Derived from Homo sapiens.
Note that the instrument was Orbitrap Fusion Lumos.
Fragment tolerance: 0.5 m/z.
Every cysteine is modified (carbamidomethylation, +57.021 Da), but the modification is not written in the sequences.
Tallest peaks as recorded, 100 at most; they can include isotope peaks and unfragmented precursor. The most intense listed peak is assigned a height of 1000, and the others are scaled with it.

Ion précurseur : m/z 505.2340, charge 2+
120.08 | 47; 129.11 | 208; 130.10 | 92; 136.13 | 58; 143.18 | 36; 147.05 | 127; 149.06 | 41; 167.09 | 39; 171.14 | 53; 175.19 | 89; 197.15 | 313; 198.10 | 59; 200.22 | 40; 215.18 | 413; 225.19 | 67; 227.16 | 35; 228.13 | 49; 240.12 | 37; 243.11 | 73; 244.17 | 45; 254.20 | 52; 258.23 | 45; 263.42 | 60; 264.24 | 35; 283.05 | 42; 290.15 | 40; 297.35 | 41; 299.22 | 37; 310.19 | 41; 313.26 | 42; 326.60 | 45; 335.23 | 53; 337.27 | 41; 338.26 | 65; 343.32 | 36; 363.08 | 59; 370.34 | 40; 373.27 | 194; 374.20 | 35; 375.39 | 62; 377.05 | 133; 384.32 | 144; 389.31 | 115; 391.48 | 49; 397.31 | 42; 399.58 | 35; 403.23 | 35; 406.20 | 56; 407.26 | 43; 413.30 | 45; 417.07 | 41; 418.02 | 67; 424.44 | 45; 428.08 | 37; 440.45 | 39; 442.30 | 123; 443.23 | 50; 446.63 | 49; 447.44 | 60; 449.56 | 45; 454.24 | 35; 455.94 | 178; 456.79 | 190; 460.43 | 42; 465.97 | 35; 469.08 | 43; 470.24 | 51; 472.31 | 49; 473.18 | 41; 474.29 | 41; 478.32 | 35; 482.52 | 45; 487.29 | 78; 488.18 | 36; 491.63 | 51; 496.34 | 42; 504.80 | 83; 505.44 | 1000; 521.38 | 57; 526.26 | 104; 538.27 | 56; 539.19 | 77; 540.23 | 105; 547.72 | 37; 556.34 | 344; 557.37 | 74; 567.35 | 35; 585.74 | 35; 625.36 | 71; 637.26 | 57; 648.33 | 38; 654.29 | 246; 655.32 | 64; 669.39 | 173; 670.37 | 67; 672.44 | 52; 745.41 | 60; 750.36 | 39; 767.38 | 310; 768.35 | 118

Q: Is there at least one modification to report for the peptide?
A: Yes, the peptide carries phosphorylation on S5.

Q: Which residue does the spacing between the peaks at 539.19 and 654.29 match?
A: With a residue mass of 115.03, aspartate (D) matches the gap of 115.10.

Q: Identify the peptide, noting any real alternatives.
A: EILDS[Phospho]PQK - very strong

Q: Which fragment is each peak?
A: 215.18 is a2+; 556.34 is y5-H3PO4+; 767.38 is y6+; 654.29 is y5+; 129.11 is y1-H2O+; 455.94 is p-H3PO4++; 669.39 is y6-H3PO4+; 384.32 is y6++; 147.05 is y1+; 768.35 is y6+ M+1; 540.23 is b5-H3PO4+; 539.19 is y4+; 557.37 is y5-H3PO4+ M+1; 243.11 is b2+; 225.19 is b2-H2O+; 670.37 is y6-H3PO4+ M+1; 338.26 is b3-H2O+; 655.32 is y5+ M+1; 496.34 is p-H2O++

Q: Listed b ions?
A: b2.

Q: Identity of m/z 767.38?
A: The m/z 767.38 peak is y6+, meaning the last 6 residues (LDSPQK), charge 1+.

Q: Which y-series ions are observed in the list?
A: y1, y4, y5 and y6.